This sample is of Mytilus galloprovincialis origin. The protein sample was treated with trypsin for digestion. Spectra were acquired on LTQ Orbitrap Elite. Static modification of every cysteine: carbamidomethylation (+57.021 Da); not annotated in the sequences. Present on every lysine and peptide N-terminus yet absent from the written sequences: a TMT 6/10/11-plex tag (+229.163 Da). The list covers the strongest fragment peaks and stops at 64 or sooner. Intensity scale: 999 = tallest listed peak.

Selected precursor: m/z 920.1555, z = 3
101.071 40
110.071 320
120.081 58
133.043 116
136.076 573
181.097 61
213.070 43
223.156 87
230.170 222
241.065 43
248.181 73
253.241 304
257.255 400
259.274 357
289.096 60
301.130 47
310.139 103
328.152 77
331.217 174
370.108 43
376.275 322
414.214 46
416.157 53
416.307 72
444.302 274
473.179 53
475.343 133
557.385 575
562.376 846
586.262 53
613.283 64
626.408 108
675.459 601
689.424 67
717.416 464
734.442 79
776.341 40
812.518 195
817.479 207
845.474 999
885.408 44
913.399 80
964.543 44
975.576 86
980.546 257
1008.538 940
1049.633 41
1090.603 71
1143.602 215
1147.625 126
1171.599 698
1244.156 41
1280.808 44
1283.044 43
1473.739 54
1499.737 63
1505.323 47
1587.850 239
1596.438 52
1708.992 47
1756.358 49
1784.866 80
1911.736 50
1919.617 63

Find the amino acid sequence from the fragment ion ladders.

Neutral mass 2757.445 Da (precursor m/z 920.1555, 3+).

Series: y; read from: C-terminus; start: water plus a proton (19.018):
y1 376.275: +357.257 = K(+229.16)
y2 475.343: +99.068 = V
y3 562.376: +87.033 = S
y4 675.459: +113.083 = L/I
y5 812.518: +137.059 = H
y6 975.576: +163.058 = Y
y7 1090.603: +115.027 = D
y8 1147.625: +57.022 = G
y? 1587.850: +440.225 = a gap that this step does not resolve
The whole peptide (MH+) lies 1170.60 above the last y ion, matching a gap that this step does not resolve

Start at 1.007 (a proton) and follow the b series from the N-terminus:
b1 331.217: +330.210 = T with the terminal +229.16
b2 444.302: +113.085 = L/I
b3 557.385: +113.083 = L/I
b4 717.416: +160.031 = C(+57.02)
b5 845.474: +128.058 = Q
b6 1008.538: +163.064 = Y
b7 1171.599: +163.061 = Y

From these steps alone: TLLCQYY{440.225}GDYHLSVK. Mass does not tell L from I, so L stands for either.

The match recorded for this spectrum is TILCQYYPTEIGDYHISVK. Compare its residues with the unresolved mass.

440.225: PTEI, 440.227 by calculation
Its calculated mass is 2757.445 Da, and the precursor gives 2757.445.

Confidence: 0.99
Annotation: 845.474 -> b_5, 1008.538 -> b_6, 562.376 -> y_3, 1171.599 -> b_7, 675.459 -> y_4, 557.385 -> b_3, 136.076 -> immonium Y, 717.416 -> b_4, 376.275 -> y_1, 110.071 -> immonium H, 444.302 -> b_2, 980.546 -> a_6, 1587.850 -> y_12, 230.170 -> whole tag, 1143.602 -> a_7, 817.479 -> a_5, 812.518 -> y_5, 331.217 -> b_1, 475.343 -> y_2, 1147.625 -> y_8, 133.043 -> immonium C(cam), 310.139 -> internal PTE-H2O, 975.576 -> y_6, 328.152 -> internal PTE, 416.307 -> a_2, 1090.603 -> y_7, 689.424 -> a_4, 613.283 -> internal PTEIGD, 289.096 -> internal CQ, 473.179 -> internal GDYH, 416.157 -> internal DYH, 301.130 -> internal YH, 414.214 -> internal YHI, 101.071 -> immonium Q